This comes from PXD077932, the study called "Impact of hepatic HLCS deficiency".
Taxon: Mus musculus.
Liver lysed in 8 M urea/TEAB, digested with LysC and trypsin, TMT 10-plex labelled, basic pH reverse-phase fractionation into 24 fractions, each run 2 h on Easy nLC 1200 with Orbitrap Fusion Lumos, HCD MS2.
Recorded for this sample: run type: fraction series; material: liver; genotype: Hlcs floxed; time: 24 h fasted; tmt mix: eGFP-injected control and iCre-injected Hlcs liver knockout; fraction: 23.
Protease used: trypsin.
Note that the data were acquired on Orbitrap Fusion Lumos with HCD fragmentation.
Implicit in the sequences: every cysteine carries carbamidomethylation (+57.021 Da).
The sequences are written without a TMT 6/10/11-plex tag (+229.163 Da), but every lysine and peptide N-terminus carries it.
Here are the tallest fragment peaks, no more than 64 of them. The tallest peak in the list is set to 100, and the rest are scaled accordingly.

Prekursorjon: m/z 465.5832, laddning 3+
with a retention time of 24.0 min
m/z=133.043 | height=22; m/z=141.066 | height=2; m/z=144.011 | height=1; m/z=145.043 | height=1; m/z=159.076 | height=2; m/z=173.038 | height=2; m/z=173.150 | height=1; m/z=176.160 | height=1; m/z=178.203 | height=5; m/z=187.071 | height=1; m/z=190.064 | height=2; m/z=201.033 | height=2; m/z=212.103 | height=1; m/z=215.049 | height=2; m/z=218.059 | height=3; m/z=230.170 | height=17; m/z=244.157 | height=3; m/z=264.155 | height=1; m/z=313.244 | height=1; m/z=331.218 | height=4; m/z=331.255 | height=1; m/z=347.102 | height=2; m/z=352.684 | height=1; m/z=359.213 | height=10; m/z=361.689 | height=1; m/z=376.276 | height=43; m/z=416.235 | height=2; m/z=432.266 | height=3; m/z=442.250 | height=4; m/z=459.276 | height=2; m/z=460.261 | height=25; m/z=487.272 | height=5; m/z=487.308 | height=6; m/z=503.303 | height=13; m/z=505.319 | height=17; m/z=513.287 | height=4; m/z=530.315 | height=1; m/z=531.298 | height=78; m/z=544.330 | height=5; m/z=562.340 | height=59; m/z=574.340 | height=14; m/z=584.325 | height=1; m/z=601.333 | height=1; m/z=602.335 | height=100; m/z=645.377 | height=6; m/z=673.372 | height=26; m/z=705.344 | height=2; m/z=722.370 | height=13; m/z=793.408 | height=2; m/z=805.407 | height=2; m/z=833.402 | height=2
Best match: ETAAACGEK
Est. probability: 99%
Molecular formula: C52[13C]8H101N13[15N]2O20S
Theoretical neutral mass: 1393.7277 Da
Precursor error: +0.0 ppm
Matched intensity: 94%
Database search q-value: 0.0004
From protein: Translin (Tsn, Q62348)
Location: 220-228
Observed mass: 1393.728 Da
Order taken from the database: none
Annotation:
133.04	imm C(cam)
159.08	int. GE-CO
187.07	int. GE
190.06	int. CG-CO
218.06	int. CG
230.17	cleaved tag
244.16	y2-H2O^2
331.22	a1
347.10	int. CGE
352.68	y4-H2O^2
359.21	b1
361.69	y4^2
376.28	y1
432.27	a2
442.25	b2-H2O
460.26	b2
487.31	y2-H2O
503.30	a3
505.32	y2
513.29	b3-H2O
531.30	b3
544.33	y3-H2O
562.34	y3
574.34	a4
584.33	b4-H2O
602.34	b4
645.38	a5
673.37	b5
705.34	y4-NH3
722.37	y4
793.41	y5
805.41	a6
833.40	b6